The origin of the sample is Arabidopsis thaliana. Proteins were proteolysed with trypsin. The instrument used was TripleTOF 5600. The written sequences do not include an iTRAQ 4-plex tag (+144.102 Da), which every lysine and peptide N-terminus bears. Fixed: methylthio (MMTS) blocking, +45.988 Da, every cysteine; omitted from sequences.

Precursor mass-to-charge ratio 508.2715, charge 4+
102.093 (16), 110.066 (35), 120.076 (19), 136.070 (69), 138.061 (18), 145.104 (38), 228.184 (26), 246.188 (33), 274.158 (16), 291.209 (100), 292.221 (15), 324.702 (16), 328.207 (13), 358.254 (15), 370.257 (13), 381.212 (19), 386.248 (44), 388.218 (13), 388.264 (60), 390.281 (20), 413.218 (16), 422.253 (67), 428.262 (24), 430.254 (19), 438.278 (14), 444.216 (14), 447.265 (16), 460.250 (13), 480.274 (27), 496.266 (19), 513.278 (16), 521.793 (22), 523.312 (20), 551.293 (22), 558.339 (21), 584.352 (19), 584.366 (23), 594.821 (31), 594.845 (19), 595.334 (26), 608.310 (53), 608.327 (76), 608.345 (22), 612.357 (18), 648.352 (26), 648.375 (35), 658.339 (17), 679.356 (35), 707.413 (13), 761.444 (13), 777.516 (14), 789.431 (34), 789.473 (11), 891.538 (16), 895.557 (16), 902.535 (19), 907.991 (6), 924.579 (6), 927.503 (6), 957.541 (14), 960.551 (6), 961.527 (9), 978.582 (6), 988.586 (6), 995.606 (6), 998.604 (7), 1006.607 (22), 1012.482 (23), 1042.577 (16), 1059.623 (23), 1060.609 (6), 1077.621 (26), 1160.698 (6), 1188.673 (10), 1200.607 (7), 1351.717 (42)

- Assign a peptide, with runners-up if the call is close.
  REM[+15.9949]VILGTQYAGEMK (almost certain)

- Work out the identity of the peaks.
  m/z 422.253: y2
m/z 551.293: y3
m/z 608.327: y4
m/z 679.356: y5
m/z 430.254: b2
m/z 789.431: b5
m/z 902.535: b6
m/z 480.274: b7++
m/z 1060.609: b8
m/z 1188.673: b9
m/z 594.821: b9++
m/z 1351.717: b10
m/z 612.357: b4-CH4SO
m/z 658.339: b4-H2O
m/z 1042.577: b8-H2O
m/z 521.793: b8-H2O++
m/z 761.444: a5